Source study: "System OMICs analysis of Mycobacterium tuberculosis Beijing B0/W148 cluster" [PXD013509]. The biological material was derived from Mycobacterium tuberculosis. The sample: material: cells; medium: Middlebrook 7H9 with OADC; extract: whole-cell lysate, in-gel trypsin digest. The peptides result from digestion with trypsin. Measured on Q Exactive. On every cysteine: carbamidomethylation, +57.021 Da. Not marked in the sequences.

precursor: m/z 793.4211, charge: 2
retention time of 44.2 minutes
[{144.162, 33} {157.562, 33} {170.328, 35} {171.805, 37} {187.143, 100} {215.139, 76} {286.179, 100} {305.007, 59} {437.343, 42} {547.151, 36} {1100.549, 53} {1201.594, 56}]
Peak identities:
y10 1100.549
y11 +T 1201.594
b2 +TI 215.139
b3 +A 286.179
a2 187.143
Candidate: TIAVTGSIATDHLMR - probable
Modified residues: none | Formula: C67H116N20O22S | From protein: Adenosine kinase (adoK, P9WID5) | Location: 2-16 | Organism: Mycobacterium tuberculosis | Stretches of unproven order: T1-I2, G6-R15